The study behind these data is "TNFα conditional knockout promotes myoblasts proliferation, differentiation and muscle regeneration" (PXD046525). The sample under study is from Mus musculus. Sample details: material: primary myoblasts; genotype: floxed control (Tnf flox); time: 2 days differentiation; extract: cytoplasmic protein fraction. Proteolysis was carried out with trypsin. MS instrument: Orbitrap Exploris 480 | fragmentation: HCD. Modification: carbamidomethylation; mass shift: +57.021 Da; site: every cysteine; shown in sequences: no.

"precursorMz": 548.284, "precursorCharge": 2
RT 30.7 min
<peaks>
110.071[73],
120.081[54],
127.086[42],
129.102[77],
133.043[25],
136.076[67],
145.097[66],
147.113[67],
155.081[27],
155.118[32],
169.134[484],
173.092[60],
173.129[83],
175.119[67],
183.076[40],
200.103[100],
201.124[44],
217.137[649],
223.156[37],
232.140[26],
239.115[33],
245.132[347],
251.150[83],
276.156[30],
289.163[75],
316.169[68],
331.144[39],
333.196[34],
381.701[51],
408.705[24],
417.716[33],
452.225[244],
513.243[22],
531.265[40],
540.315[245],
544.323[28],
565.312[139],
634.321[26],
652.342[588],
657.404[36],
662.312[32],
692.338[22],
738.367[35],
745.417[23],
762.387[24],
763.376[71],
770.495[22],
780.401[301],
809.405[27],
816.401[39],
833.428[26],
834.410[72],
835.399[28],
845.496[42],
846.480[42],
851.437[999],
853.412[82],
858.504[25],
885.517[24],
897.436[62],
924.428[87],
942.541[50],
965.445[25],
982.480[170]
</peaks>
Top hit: LMAQSIYGGR
Est. probability: 99%
PTMs: none
Elemental formula: C47H78N14O14S
Explained intensity: 65%
Backbone bonds with an ion: 9 of 9
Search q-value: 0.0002
From protein: Cytoplasmic dynein 1 heavy chain 1 (Dync1h1, Q9JHU4)
Location: 4244-4253
Measured neutral mass: 1094.553 Da
Specificity: one end was not made by the enzyme
Residues the ladder does not order: none
Assigned peaks:
851.437	y8
217.137	a2
652.342	y6
245.132	b2
780.401	y7
452.225	y4
982.480	y9
565.312	y5
200.103	int(AQ)
173.129	int(SI-CO)
289.163	y3
834.410	y8-NH3
763.376	y7-NH3
316.169	b3
175.119	y1
136.076	immonium Y
381.701	y7-H2O++
201.124	int(SI)
531.265	b5
331.144	int(MAQ)
232.140	y2
833.428	y8-H2O
965.445	y9-NH3
762.387	y7-H2O